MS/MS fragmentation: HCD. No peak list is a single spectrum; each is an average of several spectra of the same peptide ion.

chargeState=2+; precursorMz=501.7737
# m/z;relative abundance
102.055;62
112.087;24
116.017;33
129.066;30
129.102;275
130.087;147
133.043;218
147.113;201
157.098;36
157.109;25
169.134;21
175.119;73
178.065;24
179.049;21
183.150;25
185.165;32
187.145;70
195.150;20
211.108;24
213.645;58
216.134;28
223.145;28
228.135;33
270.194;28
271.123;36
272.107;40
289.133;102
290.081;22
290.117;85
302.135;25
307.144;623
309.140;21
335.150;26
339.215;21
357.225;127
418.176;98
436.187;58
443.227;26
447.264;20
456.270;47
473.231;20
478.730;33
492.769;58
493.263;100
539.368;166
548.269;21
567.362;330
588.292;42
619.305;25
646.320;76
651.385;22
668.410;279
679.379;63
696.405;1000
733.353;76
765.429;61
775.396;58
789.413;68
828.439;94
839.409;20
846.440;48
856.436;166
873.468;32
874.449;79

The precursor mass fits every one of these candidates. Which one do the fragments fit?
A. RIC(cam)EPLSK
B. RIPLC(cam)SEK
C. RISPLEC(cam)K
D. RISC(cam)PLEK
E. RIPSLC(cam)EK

Option: C; peptide: RISPLEC(cam)K. The number of matched b and y ions is 5 for A, 5 for B, 11 for C, 7 for D and 7 for E.

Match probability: 0.99
Identified fragments:
696.405 b6
307.144 y2
567.362 b5
668.410 a6
129.102 y1-H2O
133.043 imm C(cam)
147.113 y1
539.368 a5
856.436 b7
130.087 y1-NH3
357.225 b3
289.133 y2-H2O
493.263 p-NH3++
418.176 y3-H2O
828.439 a7
290.117 y2-NH3
646.320 y5
733.353 y6
679.379 b6-NH3
102.055 imm E
436.187 y3
492.769 p-H2O++
846.440 y7
270.194 b2
112.087 imm R-NH3
290.081 internal-EC(cam)
339.215 b3-H2O
839.409 b7-NH3